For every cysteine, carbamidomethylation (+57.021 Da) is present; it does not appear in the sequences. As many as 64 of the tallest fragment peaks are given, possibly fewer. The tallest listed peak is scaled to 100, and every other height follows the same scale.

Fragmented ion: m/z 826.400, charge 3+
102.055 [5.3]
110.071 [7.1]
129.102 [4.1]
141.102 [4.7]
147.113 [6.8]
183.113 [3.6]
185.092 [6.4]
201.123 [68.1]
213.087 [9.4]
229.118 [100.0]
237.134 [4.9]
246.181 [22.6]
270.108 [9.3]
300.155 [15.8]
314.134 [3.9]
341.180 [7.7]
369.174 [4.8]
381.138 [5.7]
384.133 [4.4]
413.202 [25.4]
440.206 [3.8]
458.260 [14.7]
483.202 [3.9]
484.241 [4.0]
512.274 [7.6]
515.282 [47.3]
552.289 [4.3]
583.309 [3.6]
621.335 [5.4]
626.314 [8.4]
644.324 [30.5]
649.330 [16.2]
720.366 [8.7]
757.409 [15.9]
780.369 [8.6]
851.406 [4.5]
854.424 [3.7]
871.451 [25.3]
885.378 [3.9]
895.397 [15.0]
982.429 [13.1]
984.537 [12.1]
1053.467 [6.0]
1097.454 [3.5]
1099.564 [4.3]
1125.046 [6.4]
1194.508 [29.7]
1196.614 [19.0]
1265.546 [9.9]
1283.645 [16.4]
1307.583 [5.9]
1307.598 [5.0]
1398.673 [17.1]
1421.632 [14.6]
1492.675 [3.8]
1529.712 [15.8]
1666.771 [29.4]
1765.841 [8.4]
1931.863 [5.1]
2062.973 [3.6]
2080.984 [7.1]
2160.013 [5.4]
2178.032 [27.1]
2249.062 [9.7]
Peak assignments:
y1 +K	147.113
y2 +V	246.181
y4 +PD	458.260
y5 +G	515.282
y6 +E	644.324
y7 +I	757.409
y8 +N	871.451
y9 +I	984.537
y10 +D	1099.564
y11 +P	1196.614
y12 +S	1283.645
y13 +D	1398.673
y14 +M	1529.712
y15 +H	1666.771
y16 +V	1765.841
y19 +SLD	2080.984
y20 +P	2178.032
y21 +A	2249.062
y21^2	1125.046
b2 +VE	229.118
b3 +A	300.155
b5 +PS	484.241
y1-H2O	129.102
y6-H2O	626.314
y8-NH3	854.424
y19-H2O	2062.973
y20-H2O	2160.013
a2	201.123
int. PS	185.092
int. PD	213.087
int. VH	237.134
int. GPD	270.108
int. GPDV	369.174
int. HMD	384.133
int. PSLD	413.202
int. DVHM	483.202
int. PSLDV	512.274
int. PSLDVH	649.330
immonium E	102.055
immonium H	110.071
Top candidate: VEAPSLDVHMDSPDINIEGPDVK [99%]
Modified residues: none
Monoisotopic mass: 2476.1792 Da
Order not shown by the fragments: V1-E2, L6-D7, P20-D21

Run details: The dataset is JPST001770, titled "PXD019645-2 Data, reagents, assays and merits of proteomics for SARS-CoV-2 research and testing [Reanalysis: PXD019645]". The protease used was trypsin. Measurements were performed with Orbitrap Fusion Lumos as the instrument.